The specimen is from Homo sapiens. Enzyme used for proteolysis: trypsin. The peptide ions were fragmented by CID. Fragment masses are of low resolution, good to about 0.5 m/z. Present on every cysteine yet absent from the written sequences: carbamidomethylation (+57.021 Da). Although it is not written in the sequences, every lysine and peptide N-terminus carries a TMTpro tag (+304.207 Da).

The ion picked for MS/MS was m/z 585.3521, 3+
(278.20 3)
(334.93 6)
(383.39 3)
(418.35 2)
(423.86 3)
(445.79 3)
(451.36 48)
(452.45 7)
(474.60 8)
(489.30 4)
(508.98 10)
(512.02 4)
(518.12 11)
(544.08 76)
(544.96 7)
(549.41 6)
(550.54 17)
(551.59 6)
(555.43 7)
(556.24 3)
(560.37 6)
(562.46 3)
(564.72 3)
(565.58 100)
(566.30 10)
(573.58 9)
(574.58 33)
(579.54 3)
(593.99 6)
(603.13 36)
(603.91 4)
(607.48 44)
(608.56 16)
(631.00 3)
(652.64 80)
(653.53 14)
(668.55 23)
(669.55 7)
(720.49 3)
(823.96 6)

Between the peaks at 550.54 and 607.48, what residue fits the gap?
Observed difference: 56.94. Matching residue: glycine (G). Residue mass: 57.02.

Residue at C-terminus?
K = lysine.

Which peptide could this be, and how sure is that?
DAASAGLGSIGVK
Conf.: 99%

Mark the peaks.
445.79 [b7++], 451.36 [y1+], 452.45 [y1+ iso1], 489.30 [y7++], 508.98 [b9-H2O++ or y8-H2O++], 518.12 [y8++ or b9++], 550.54 [y2+], 551.59 [y2+ iso1], 562.46 [b3+], 565.58 [b10-H2O++], 574.58 [b10++], 603.13 [b11++], 607.48 [y3+], 608.56 [y3+ iso1], 652.64 [b12++]

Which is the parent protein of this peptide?
Splicing factor, arginine/serine-rich 19 (SCAF1, Q9H7N4), residues 853 to 865.

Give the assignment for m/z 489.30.
m/z 489.30: y7++, the last 7 residues (LGSIGVK), charge 2+.